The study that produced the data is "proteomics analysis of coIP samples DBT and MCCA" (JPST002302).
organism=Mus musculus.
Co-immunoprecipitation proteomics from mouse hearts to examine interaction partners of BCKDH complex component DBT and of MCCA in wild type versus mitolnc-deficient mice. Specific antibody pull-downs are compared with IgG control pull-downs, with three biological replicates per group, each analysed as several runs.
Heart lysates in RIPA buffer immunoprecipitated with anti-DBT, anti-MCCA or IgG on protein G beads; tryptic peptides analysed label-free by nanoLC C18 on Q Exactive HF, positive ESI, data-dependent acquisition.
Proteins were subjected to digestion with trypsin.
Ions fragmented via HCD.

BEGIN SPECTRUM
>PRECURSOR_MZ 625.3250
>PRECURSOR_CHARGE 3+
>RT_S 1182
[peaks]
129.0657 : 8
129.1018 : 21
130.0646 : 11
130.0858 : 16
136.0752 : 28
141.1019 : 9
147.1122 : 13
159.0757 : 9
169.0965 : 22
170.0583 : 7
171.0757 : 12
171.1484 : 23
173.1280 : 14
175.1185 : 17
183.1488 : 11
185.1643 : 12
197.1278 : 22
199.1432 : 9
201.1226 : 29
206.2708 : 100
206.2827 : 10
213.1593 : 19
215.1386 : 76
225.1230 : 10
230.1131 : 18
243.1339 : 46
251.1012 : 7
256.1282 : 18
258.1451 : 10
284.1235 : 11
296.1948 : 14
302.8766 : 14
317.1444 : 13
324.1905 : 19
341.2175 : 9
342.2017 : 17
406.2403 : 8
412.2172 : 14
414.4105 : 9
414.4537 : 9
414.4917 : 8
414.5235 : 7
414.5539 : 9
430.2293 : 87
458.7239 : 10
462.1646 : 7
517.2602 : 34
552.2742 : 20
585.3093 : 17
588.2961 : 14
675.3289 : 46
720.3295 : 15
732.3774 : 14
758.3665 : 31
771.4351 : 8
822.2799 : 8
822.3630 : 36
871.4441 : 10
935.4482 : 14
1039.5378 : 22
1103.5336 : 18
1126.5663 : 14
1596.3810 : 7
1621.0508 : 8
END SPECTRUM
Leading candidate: unidentified
Precursor neutral mass: 1872.953 Da